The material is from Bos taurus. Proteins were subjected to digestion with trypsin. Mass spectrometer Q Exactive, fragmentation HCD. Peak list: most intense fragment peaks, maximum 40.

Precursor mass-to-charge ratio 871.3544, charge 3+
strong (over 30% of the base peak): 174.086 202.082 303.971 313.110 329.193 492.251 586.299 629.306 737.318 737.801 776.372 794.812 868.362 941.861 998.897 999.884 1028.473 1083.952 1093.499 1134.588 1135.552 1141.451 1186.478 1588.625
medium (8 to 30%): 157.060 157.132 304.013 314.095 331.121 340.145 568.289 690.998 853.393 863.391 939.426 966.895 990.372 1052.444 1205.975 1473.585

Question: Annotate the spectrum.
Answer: 329.19 (y3); 492.25 (y4); 629.31 (y5); 776.37 (y6); 939.43 (y7); 1186.48 (y9); 1473.59 (y12); 737.32 (y12(2+)); 1588.63 (y13); 794.81 (y13(2+)); 868.36 (y14(2+)); 941.86 (y15(2+)); 998.90 (y16(2+)); 1083.95 (y18(2+)); 1141.45 (y19(2+)); 1205.98 (y20(2+)); 202.08 (b2); 331.12 (b3); 966.90 (y16-CH4SO(2+)); 990.37 (y16-NH3(2+)); 313.11 (b3-H2O); 314.10 (b3-NH3); 174.09 (a2)

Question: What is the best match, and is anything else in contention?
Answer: NSEDGLNM(ox)FDGTESC(cam)YFHYGPR [99%]

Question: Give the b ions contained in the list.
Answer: b2 and b3.

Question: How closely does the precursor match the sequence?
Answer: The mass error is +1.3 ppm, as the calculated m/z is 871.3533.

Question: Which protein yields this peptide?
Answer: 1,4-alpha-glucan-branching enzyme (GBE1, A0A3Q1MPG8), residues 298 to 319 (shared; other genes: 1).

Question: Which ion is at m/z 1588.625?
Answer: The signal at m/z 1588.625 corresponds to y13, namely the last 13 residues (DGTESCYFHYGPR), charge 1+.